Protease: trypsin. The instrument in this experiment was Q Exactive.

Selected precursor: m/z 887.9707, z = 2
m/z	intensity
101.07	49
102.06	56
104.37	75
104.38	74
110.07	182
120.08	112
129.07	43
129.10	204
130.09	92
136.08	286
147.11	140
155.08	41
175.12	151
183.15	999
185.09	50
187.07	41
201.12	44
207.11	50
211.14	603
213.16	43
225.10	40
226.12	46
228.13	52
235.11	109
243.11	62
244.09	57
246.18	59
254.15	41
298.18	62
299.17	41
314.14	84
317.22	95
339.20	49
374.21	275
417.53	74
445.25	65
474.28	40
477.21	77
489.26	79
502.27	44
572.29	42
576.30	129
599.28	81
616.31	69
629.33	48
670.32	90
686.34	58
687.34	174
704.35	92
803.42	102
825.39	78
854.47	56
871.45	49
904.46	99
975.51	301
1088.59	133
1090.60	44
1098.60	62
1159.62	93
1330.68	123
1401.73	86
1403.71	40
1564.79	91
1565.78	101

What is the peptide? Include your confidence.
1. PIYAGNAIATVQSGDAVK, probability 99%

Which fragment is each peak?
101.07 -> immonium Q, 129.07 -> int. AG, 129.10 -> y1-H2O, 130.09 -> y1-NH3, 136.08 -> immonium Y, 147.11 -> y1, 183.15 -> a2, 187.07 -> int. DA, 201.12 -> int. TV, 207.11 -> int. YA-CO, 211.14 -> b2, 228.13 -> int. VQ, 235.11 -> int. YA, 243.11 -> int. AGN, 244.09 -> int. GDA, 246.18 -> y2, 299.17 -> int. NAI, 314.14 -> int. AGNA, 317.22 -> y3, 374.21 -> b3, 445.25 -> b4, 489.26 -> y5, 502.27 -> b5, 576.30 -> y6, 599.28 -> b6-NH3, 616.31 -> b6, 670.32 -> b7-NH3, 686.34 -> y7-H2O, 687.34 -> b7, 704.35 -> y7, 803.42 -> y8, 904.46 -> y9, 975.51 -> y10, 1088.59 -> y11, 1159.62 -> y12, 1330.68 -> y14, 1401.73 -> y15, 1564.79 -> y16, 1565.78 -> y16 iso1